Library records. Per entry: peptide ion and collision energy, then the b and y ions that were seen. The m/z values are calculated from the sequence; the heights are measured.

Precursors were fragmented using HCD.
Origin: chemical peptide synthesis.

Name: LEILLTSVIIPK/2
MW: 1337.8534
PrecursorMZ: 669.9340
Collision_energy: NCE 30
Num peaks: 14
147.1128 28 y1
243.1339 100 b2
244.1656 67 y2
356.2180 69 b3
357.2496 13 y3
469.3021 37 b4
569.4021 6 y5
582.3861 8 b5
656.4341 24 y6
757.4818 60 y7
869.5342 6 b8
870.5659 65 y8
983.6500 43 y9
1096.7340 26 y10

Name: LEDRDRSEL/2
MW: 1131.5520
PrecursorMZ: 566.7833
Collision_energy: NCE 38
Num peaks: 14
132.1019 5 y1
243.1339 10 b2
348.1765 1 y3
358.1609 1 b3
388.2065 17 y6^2
393.1987 8 b6^2
436.7147 3 b7^2
445.7200 36 y7^2
501.2360 9 b8^2
504.2776 9 y4
510.2412 100 y8^2
514.2620 3 b4
619.3046 5 y5
629.2889 8 b5

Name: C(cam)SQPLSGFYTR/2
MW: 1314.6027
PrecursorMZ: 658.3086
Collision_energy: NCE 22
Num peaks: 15
175.1190 7 y1
248.0699 8 b2
276.1666 2 y2
376.1285 36 b3
439.2299 3 y3
470.7480 8 y8^2
534.7773 9 y9^2
586.2654 6 b5
643.3198 16 y5
673.2974 3 b6
730.3519 18 y6
843.4359 2 y7
877.3873 2 b8
940.4887 100 y8
1068.5472 11 y9

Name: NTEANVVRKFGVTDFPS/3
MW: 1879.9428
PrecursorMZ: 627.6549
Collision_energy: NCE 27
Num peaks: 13
106.0499 3 y1
203.1026 100 y2
216.0979 16 b2
345.1405 3 b3
350.1711 11 y3
416.1776 3 b4
733.3936 3 y13^2
766.3968 22 b14^2
768.9121 10 y14^2
833.4334 23 y15^2
839.9310 21 b15^2
883.9572 4 y16^2
884.4584 8 b8

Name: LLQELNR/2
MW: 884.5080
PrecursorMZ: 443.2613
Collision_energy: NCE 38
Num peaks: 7
175.1190 82 y1
227.1754 16 b2
289.1619 18 y2
402.2459 32 y3
531.2885 51 y4
659.3471 100 y5
772.4312 34 y6

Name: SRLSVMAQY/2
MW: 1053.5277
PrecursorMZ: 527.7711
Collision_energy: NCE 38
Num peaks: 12
182.0812 48 y1
244.1404 5 b2
272.1661 1 b5^2
310.1397 4 y2
337.6863 1 b6^2
357.2245 2 b3
373.2049 1 b7^2
444.2565 13 b4
543.3250 64 b5
674.3654 100 b6
745.4025 54 b7
873.4611 23 b8

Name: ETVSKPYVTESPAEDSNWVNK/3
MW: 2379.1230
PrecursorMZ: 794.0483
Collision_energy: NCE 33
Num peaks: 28
147.1128 21 y1
231.0975 61 b2
261.1557 99 y2
330.1660 13 b3
360.2242 30 y3
417.1980 15 b4
452.7424 2 b8^2
503.2662 2 b9^2
545.2930 11 b5
546.3035 29 y4
580.2725 100 y10^2
611.3035 2 b11^2
623.7886 12 y11^2
642.3457 4 b6
660.3464 14 y5
747.3784 40 y6
805.4091 21 b7
862.4053 47 y7
904.4775 19 b8
991.4479 48 y8
1005.5251 7 b9
1062.4851 48 y9
1134.5677 8 b10
1159.5378 77 y10
1221.5997 11 b11
1246.5698 20 y11
1375.6124 4 y12
1476.6602 3 y13

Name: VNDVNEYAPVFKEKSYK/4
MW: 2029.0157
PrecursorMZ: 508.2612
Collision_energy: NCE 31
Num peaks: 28
147.1128 7 y1
214.1186 7 b2
310.1761 3 y2
329.1456 23 b3
375.8816 26 y9^3
391.7240 1 y6^2
397.2082 5 y3
399.5606 3 y10^3
428.2140 6 b4
465.2582 8 y7^2
514.7924 9 y8^2
525.3031 3 y4
534.9436 1 y13^3
542.2569 6 b5
563.3188 100 y9^2
598.8373 39 y10^2
654.3457 3 y5
671.2995 18 b6
680.3690 13 y11^2
744.8903 4 y12^2
782.4407 6 y6
801.9117 6 y13^2
834.3629 2 b7
851.4460 1 y14^2
929.5091 14 y7
1028.5775 4 y8
1125.6302 5 y9
1196.6674 1 y10

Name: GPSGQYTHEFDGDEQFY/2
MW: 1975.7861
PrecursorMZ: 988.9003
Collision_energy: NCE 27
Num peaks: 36
155.0815 12 b2
182.0812 35 y1
242.1135 16 b3
299.1350 4 b4
329.1496 87 y2
427.1936 16 b5
457.2082 13 y3
479.2067 2 b9^2
552.7409 2 b10^2
586.2507 3 y4
590.2569 7 b6
610.2543 10 b11^2
638.7651 2 b12^2
691.3046 6 b7
696.2786 48 b13^2
758.2991 2 y6
760.7999 57 b14^2
824.8292 100 b15^2
828.3635 17 b8
873.3261 2 y7
898.3633 39 b16^2
957.4061 24 b9
960.3896 1 y16^2
1020.3945 3 y8
1104.4745 25 b10
1149.4371 2 y9
1219.5015 29 b11
1276.5229 8 b12
1286.4960 5 y10
1387.5437 5 y11
1391.5498 24 b13
1520.5924 34 b14
1550.6071 4 y12
1648.6510 29 b15
1735.6870 2 y14
1822.7191 2 y15